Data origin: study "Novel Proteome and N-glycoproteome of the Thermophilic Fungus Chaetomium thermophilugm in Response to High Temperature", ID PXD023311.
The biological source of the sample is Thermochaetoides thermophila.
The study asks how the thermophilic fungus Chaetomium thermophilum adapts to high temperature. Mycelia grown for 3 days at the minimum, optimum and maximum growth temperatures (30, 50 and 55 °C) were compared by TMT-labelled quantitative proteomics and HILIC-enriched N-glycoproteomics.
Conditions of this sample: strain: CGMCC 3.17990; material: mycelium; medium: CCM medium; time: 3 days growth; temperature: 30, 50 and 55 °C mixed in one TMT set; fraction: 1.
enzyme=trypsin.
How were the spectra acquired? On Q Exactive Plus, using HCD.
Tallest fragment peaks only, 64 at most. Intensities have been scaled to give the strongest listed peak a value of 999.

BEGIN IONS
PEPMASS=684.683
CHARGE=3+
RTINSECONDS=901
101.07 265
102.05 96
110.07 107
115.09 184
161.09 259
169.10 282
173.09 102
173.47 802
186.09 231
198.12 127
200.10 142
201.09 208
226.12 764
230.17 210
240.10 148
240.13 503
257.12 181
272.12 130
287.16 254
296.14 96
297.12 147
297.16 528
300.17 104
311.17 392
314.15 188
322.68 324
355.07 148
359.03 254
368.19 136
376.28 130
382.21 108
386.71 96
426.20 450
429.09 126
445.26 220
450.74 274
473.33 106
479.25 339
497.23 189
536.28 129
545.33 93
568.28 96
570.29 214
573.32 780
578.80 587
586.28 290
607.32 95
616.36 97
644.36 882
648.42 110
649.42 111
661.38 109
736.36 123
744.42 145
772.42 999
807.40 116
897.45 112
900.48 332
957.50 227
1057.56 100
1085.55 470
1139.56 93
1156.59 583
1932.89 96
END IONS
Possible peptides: {"(+229.16)-SQQAQQGQAPAAAPQAEAA": "99%"}
Calculated mass: 2051.0235 Da | Backbone bonds with an ion: 10 of 18 | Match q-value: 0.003 | Protein: Polyadenylate-binding protein (CTHT_0042990, G0SAP2) | Stretches of unproven order: S1-Q2, P10-A13, P14-E17
Peaks accounted for: 161.09 (y2); 586.28 (y6); 445.26 (b2); 573.32 (b3); 644.36 (b4); 772.42 (b5); 900.48 (b6); 957.50 (b7); 1085.55 (b8); 1156.59 (b9); 272.12 (y3-H2O); 568.28 (y6-H2O); 1139.56 (b9-NH3); 545.33 (a3); 616.36 (a4); 744.42 (a5); 1057.56 (a8); 240.13 (internal-APA); 257.12 (internal-GQA); 297.16 (internal-QAP); 311.17 (internal-APAA); 314.15 (internal-QQG); 368.19 (internal-QAPA); 426.20 (internal-PQAE); 497.23 (internal-PQAEA); 536.28 (internal-PAAAPQ); 101.07 (immonium Q); 102.05 (immonium E); 230.17 (intact tag)